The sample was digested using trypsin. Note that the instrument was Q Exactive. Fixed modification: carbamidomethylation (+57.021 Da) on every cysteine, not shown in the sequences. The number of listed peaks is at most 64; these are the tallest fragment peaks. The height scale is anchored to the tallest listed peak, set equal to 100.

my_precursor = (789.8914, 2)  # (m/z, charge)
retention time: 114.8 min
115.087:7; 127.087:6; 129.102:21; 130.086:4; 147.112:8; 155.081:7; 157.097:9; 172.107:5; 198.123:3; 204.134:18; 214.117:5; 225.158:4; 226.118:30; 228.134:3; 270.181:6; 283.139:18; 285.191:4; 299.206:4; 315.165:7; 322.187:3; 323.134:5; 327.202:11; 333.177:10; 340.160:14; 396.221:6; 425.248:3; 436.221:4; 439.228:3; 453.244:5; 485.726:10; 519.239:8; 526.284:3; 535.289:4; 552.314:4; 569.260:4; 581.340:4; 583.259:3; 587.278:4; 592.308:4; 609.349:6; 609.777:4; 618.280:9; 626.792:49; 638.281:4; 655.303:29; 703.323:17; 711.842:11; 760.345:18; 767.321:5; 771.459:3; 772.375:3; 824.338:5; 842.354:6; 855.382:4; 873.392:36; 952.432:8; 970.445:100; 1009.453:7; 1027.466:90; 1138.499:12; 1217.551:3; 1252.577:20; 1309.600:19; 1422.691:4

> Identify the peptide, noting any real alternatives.
GVLGPQGPP[Oxidation]GPSGEEGK
Estimated confidence: 0.90

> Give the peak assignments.
| m/z | ion |
|---|---|
| 127.09 | int. GP-CO |
| 129.10 | a2 |
| 130.09 | y1-NH3 |
| 147.11 | y1 |
| 155.08 | int. GP |
| 157.10 | b2 |
| 198.12 | int. PQ-CO |
| 204.13 | y2 |
| 226.12 | int. PQ |
| 270.18 | b3 |
| 283.14 | int. GPQ |
| 299.21 | a4 |
| 315.17 | y3-H2O |
| 327.20 | b4 |
| 333.18 | y3 |
| 340.16 | int. GPQG |
| 396.22 | int. LGPQ |
| 485.73 | y10^2+ |
| 519.24 | y5 |
| 535.29 | b6-NH3 |
| 552.31 | b6 |
| 569.26 | y12-H2O^2+ |
| 592.31 | b7-NH3 |
| 618.28 | y13-NH3^2+ |
| 626.79 | y13^2+ |
| 655.30 | y14^2+ |
| 703.32 | y7 |
| 711.84 | y15^2+ |
| 760.35 | y8 |
| 855.38 | y9-H2O |
| 873.39 | y9 |
| 952.43 | y10-H2O |
| 970.45 | y10 |
| 1009.45 | y11-H2O |
| 1027.47 | y11 |
| 1138.50 | y12-NH3 |
| 1252.58 | y13 |
| 1309.60 | y14 |
| 1422.69 | y15 |

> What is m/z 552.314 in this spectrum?
Ion: b6. m/z: 552.314. Corresponds to the first 6 residues (GVLGPQ), charge 1+.

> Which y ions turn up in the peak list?
y1, y2, y3, y5, y7, y8, y9, y10, y11, y13, y14 and y15.

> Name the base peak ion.
The peak at m/z 970.445 comes from y10, that is, the last 10 residues (PPGPSGEEGK), charge 1+.